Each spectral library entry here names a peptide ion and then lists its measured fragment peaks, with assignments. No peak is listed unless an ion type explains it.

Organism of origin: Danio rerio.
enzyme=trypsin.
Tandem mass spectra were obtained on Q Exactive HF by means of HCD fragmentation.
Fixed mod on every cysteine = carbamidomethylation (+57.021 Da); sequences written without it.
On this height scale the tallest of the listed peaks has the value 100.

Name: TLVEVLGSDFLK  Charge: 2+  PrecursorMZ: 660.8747
120.081 67 Imm-F,
129.103 36 y1-H2O,
130.087 22 y1-NH3,
147.113 31 y1,
187.144 100 a2,
201.123 19 internal VE-CO,
215.139 68 b2,
229.119 33 internal VE,
233.165 12 internal FL-CO,
260.197 14 y2,
261.159 8 internal FL,
314.208 13 b3,
328.186 9 internal VEV,
443.252 11 b4,
542.324 9 b5,
609.329 10 y5,
666.350 41 y6,
779.430 46 y7,
878.499 20 y8,
1007.536 32 y9,
1106.621 44 y10
How sure: confident

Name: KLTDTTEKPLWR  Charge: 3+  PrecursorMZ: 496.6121
175.120 51 y1,
361.197 13 y2,
490.933 14 precursor-NH3^3,
515.791 14 y8^2,
571.337 100 y4,
623.823 28 y10^2,
642.346 26 b6-H2O,
680.368 32 y11^2,
699.425 12 y5,
789.407 15 b7
How sure: confident